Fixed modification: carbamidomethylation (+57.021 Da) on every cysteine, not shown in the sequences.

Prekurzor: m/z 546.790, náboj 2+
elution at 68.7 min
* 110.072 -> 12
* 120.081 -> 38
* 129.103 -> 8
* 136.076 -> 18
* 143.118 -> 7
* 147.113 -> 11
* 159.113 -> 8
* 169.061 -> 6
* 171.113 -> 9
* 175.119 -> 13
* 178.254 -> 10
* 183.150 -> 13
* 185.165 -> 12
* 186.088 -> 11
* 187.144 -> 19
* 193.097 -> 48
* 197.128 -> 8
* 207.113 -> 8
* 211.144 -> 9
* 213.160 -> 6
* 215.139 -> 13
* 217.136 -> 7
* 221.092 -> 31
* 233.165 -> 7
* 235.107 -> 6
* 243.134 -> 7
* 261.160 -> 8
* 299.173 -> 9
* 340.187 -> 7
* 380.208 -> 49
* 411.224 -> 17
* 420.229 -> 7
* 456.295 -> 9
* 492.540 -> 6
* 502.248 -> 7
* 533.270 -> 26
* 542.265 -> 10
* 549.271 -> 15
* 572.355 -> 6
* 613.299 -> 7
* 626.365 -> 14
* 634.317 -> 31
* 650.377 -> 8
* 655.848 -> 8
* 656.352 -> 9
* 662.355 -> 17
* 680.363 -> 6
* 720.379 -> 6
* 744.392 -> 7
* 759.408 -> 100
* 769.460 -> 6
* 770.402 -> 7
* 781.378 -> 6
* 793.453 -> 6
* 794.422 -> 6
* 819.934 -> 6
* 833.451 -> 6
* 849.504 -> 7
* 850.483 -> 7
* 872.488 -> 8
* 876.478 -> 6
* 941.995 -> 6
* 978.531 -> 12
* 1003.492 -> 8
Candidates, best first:
#1 GYLPLEAMAK (0.99)
Molecular formula: C50H81N11O14S
Explained intensity: 43%
Bonds covered: 7 of 9
Order taken from the database: G1-Y2, M8-A9
What each peak is: 147.11 -> y1+, 420.23 -> y4+, 549.27 -> y5+, 662.36 -> y6+, 759.41 -> y7+, 380.21 -> y7++, 872.49 -> y8+, 221.09 -> b2+, 744.39 -> b7+, 129.10 -> y1-H2O+, 193.10 -> a2+, 340.19 -> internal PLE, 411.22 -> internal PLEA, 542.27 -> internal PLEAM, 613.30 -> internal PLEAMA, 136.08 -> Y immonium

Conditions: Source species: Moorella thermoacetica ATCC 39073. Conditions of this sample: strain: ATCC 39073. Proteins were digested with trypsin. Recorded with HCD fragmentation (instrument: Orbitrap Fusion Lumos).